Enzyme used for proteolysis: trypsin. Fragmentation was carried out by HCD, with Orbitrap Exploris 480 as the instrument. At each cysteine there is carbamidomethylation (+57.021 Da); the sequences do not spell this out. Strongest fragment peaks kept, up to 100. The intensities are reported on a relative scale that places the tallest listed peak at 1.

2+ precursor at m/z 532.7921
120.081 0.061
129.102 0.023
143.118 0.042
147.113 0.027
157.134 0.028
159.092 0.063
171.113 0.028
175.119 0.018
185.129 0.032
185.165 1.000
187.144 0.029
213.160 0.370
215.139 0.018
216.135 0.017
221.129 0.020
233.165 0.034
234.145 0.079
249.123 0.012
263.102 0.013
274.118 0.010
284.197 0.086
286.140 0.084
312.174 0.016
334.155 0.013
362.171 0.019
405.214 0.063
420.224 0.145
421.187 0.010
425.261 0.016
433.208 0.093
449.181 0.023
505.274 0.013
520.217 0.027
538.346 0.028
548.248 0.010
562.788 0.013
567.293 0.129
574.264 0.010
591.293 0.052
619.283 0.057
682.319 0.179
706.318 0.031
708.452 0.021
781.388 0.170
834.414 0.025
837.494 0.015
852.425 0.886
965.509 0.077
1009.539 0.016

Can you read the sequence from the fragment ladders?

For precursor m/z 532.7921 and charge 2+: neutral mass 1063.570 Da.

y series read C-terminus first; origin at water plus a proton (19.018):
y1 147.113: +128.095 = K
y2 234.145: +87.032 = S
y3 420.224: +186.079 = W
y4 567.293: +147.069 = F
y5 682.319: +115.026 = D
y6 781.388: +99.069 = V
y7 852.425: +71.037 = A
y8 965.509: +113.084 = L/I
Subtracting the last y ion from MH+: 99.07 = V

The b series is read from the N-terminus and starts from a proton (1.007):
b2 213.160: +212.153 = a gap consistent with L/I + V
b3 284.197: +71.037 = A

Spectrum assigned to VIAVDFWSK (calc. 1063.570 Da). Telling L from I takes more than these masses.

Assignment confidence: very high
Fragment assignments: imm F at 120.081 | y1-H2O at 129.102 | internal AV-CO at 143.118 | y1 at 147.113 | internal IA-CO at 157.134 | imm W at 159.092 | internal AV at 171.113 | internal IA at 185.129 | a2 at 185.165 | b2 at 213.160 | y2-H2O at 216.135 | y2 at 234.145 | internal DF at 263.102 | internal WS at 274.118 | b3 at 284.197 | internal AVD at 286.140 | internal FW at 334.155 | internal VDF at 362.171 | y3 at 420.224 | internal FWS at 421.187 | internal AVDF at 433.208 | internal DFW at 449.181 | internal VDFW at 548.248 | y4 at 567.293 | y5 at 682.319 | y6 at 781.388 | y7-H2O at 834.414 | y7 at 852.425 | y8 at 965.509
Probably co-isolated: ITFIDGDEGILLHR (3+), giving y1 at 175.119 | b2 at 215.139 | y3 at 425.261 | y4 at 538.346 | y6 at 708.452 | y7 at 837.494 | y9 at 1009.539